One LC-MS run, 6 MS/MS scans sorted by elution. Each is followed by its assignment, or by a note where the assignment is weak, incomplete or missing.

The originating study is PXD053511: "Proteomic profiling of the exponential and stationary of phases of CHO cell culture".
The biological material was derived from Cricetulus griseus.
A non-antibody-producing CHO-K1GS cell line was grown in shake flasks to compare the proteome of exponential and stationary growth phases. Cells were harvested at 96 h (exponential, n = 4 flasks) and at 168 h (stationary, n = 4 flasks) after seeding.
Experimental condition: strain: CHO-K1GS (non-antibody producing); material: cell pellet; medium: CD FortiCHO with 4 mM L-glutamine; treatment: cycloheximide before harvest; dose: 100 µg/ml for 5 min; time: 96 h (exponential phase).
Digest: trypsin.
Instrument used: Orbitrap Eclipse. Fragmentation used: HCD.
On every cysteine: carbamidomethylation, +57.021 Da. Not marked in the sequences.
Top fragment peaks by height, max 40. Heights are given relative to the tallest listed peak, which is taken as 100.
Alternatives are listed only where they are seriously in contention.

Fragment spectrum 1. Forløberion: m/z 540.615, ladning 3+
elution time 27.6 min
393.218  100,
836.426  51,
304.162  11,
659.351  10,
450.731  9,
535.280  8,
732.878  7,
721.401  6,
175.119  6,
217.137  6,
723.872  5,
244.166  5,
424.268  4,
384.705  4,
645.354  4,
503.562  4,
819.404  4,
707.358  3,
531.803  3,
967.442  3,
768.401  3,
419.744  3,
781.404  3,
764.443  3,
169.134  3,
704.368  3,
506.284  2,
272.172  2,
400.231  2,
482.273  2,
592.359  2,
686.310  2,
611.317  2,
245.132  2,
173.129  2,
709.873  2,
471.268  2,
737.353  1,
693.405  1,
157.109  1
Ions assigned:
- y1 +R, 175.119
- y4 +PGA, 400.231
- y5 +A, 471.268
- y1-H2O, 157.109
Assignment: AAAPGPAAGGGATAQAPGAR
Certainty: uncertain, 60%
Next best: another sequence or form, uncertain, 40%
Measured neutral mass: 1618.823 Da
Probably mixed in: RGPLPAEDPVREER/3 at m/z 540.95, with y2 304.162, b4 424.268, b6 592.359, b7 721.401, b8 836.426

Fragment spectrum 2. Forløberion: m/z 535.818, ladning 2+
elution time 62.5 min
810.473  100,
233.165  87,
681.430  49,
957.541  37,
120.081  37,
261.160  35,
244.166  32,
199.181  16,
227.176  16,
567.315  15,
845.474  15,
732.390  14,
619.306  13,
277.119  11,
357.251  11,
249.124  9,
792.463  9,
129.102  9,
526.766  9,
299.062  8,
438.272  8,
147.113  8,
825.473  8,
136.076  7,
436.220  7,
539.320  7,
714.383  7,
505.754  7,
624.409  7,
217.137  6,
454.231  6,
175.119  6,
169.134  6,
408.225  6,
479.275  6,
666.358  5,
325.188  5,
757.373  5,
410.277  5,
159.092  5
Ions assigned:
- y1 +K, 147.113
- y2 +P, 244.166
- y3 +L, 357.251
- y6 +GPI, 624.409
- y7 +G, 681.430
- y8 +E, 810.473
- y9 +F, 957.541
- y9 2+, 479.275
- b2 +IF, 261.160
- b7, 714.383
- y1-H2O, 129.102
- y8-H2O, 792.463
- a2, 233.165
- IL-CO internal, 199.181
- IL internal, 227.176
- FE-CO internal, 249.124
- FE internal, 277.119
- GGPI internal, 325.188
- immonium F, 120.081
Assignment: IFEGGPILPK
Certainty: secure, 99%
Intensity explained: 75%; Bond coverage: 7 of 9; Measured neutral mass: 1069.621 Da; Order not fixed by the main ion series: G5-I7

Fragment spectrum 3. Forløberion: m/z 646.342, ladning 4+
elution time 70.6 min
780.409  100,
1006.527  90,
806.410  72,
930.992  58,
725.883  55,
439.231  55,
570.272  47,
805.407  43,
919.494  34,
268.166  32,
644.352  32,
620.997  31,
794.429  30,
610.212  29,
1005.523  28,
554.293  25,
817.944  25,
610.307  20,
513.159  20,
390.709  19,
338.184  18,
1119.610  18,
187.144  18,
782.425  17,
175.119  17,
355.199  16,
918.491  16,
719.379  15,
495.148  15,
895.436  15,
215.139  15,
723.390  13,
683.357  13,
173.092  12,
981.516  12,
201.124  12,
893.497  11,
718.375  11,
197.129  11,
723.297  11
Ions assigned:
- y1 +R, 175.119
- y5, 610.307
- y6 +I, 723.390
- y7 +A, 794.429
- y8 +V, 893.497
- y12 2+, 644.352
- y13 2+ +Y, 725.883
- y14 2+ +I, 782.425
- y15 2+ +A, 817.944
- y17 2+ +PE, 930.992
- y17 3+, 620.997
- y18 2+ +T, 981.516
- b2 +LT, 215.139
- b2-H2O, 197.129
- b3-H2O, 268.166
- a2, 187.144
- ISH internal, 338.184
Assignment: LTAYTATPEAIYGISHVAISPNHR
Certainty: secure, 99%
Intensity explained: 37%; Bond coverage: 12 of 23; Measured neutral mass: 2581.339 Da; Order not fixed by the main ion series: L1-T2, A3-A6, P8-E9, G13-H16, S20-H23
Probably mixed in: ATISLSDSDLLR/2 at m/z 645.85, with b2 173.092, y6 718.375, y7 805.407, y8 918.491, y9 1005.523

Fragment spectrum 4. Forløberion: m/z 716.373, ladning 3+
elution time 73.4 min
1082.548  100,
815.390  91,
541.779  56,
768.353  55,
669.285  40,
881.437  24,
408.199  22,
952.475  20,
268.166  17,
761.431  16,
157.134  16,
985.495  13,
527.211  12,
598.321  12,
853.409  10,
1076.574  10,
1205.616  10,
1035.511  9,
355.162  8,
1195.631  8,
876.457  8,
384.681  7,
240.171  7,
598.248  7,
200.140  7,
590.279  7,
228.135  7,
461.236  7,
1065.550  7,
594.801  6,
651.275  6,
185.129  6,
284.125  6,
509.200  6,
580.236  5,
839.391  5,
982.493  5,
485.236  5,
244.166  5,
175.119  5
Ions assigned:
- y4, 461.236
- y5 +E, 590.279
- y7 +PQ, 815.390
- y7 2+, 408.199
- y9 +GL, 985.495
- y10 +P, 1082.548
- y10 2+, 541.779
- y11 +L, 1195.631
- y11 2+, 598.321
- b2 +AI, 185.129
- b10, 853.409
- b11 +V, 952.475
- b12 +L, 1065.550
- a2, 157.134
- IPG internal, 268.166
- PGE internal, 284.125
- PQE internal, 355.162
- PGEAGD internal, 527.211
- PQEGQE internal, 669.285
Assignment: AIPGEAGDAAVLPGLPQEGQEK
Certainty: probable, 90%
Intensity explained: 68%; Bond coverage: 8 of 21; Measured neutral mass: 2146.097 Da; Order not fixed by the main ion series: A1-I2, P3-A10, G14-L15, P16-Q17, G19-K22

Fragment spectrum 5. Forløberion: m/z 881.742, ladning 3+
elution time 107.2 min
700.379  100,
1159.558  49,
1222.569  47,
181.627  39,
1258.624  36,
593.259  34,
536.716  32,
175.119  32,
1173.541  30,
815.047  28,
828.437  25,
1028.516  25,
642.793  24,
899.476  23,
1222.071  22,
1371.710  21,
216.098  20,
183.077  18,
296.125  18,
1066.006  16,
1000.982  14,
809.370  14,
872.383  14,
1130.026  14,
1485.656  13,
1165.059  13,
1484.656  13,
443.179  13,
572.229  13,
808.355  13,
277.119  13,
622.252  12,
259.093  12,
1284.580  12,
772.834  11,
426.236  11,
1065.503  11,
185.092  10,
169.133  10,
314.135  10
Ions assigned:
- y1 +R, 175.119
- y5, 700.379
- y6 +Q, 828.437
- y7 +A, 899.476
- y8 +E, 1028.516
- y9 +M, 1159.558
- y10 +V, 1258.624
- y11 +L, 1371.710
- y16 2+, 1000.982
- y17 2+ +E, 1065.503
- y18 2+ +E, 1130.026
- y19 2+ +S, 1173.541
- y20 2+ +P, 1222.071
- y20 3+, 815.047
- b13, 1484.656
- b14 2+ +M, 808.355
- b2-H2O, 183.077
- PS internal, 185.092
- EE internal, 259.093
- PSE-H2O internal, 296.125
- PSE internal, 314.135
- PSEE internal, 443.179
- y17 2+ iso1, 1066.006
- y20 2+ iso1, 1222.569
- b13 iso1, 1485.656
Assignment: [+42.0106]-SAPSEEEEYAHLVMEAQPEWLR
Certainty: secure, 99%
Intensity explained: 69%; Bond coverage: 13 of 21; Measured neutral mass: 2642.204 Da; Order not fixed by the main ion series: S1-A2, E7-H11, P18-L21

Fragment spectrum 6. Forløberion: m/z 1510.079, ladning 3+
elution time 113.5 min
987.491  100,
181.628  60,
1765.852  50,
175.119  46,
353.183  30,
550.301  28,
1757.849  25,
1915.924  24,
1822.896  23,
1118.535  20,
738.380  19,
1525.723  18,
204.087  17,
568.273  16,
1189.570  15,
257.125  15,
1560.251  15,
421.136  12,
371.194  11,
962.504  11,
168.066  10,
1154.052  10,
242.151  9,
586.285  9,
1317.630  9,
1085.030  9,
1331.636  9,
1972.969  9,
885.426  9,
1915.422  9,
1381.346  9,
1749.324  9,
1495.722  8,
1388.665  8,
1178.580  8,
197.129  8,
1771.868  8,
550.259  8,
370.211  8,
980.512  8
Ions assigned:
- y1 +R, 175.119
- y4 +FLD, 550.301
- y8, 987.491
- y9 +M, 1118.535
- y10 +A, 1189.570
- y11 +Q, 1317.630
- y12 +A, 1388.665
- y13 +H, 1525.723
- y19 2+, 1085.030
- y23 2+, 1331.636
- y26 2+ +SLQ, 1495.722
- y27 2+ +E, 1560.251
- y31 2+, 1765.852
- y34 2+ +GEL, 1915.422
- b3 +ELQ, 371.194
- b5 +QS, 586.285
- b8 +LGE, 885.426
- b3-H2O, 353.183
- b5-H2O, 568.273
- b7-H2O, 738.380
- b9-H2O, 980.512
- LQ internal, 242.151
- QQ internal, 257.125
- LQQ internal, 370.211
- y34 2+ iso1, 1915.924
Assignment: ELQQSLGELPNTVESLQEQVHSLLSQDHAQAMPPQDFLDR
Certainty: probable, 90%
Intensity explained: 69%; Bond coverage: 17 of 39; Measured neutral mass: 4527.215 Da; Order not fixed by the main ion series: E1-Q3, Q4-S5, G7-E8, P10-V13, S15-Q17, E18-H21, S22-D27, P33-D36, F37-D39